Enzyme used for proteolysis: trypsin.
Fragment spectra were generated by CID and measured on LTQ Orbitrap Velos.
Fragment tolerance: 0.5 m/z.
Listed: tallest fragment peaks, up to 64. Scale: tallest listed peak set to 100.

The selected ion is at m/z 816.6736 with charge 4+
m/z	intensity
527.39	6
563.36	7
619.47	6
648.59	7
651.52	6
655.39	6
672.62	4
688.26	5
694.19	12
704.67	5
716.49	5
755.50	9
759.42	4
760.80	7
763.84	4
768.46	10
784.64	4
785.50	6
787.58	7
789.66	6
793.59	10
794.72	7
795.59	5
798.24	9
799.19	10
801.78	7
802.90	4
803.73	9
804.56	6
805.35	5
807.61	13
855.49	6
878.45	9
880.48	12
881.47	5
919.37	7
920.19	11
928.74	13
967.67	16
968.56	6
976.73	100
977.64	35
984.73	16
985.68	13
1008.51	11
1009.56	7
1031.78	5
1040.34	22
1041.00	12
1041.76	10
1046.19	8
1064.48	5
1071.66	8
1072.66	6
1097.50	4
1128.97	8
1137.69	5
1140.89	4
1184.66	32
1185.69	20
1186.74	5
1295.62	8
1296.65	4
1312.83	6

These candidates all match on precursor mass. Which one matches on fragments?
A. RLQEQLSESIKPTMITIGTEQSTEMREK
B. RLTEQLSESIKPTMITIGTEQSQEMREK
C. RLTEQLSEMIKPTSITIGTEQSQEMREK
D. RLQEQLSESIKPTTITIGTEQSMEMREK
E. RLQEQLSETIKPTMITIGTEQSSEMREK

A (RLQEQLSESIKPTMITIGTEQSTEMREK).

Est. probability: 0.99
Marked peaks: 527.39 -> b4, 563.36 -> y4, 655.39 -> b5, 694.19 -> y18(3+), 768.46 -> b6, 803.73 -> y21(3+) or y14-17(2+), 855.49 -> b7, 878.45 -> b15(2+), 880.48 -> y7, 881.47 -> y7 M+1, 928.74 -> b16(2+), 967.67 -> y17-18(2+) or b8-17, 976.73 -> y17(2+), 1008.51 -> y8, 1009.56 -> y8 M+1, 1041.00 -> y18(2+), 1071.66 -> b9, 1072.66 -> b9 M+1, 1128.97 -> b20(2+), 1137.69 -> y9, 1184.66 -> b10, 1185.69 -> b10 M+1, 1295.62 -> y11, 1296.65 -> y11 M+1, 1312.83 -> b11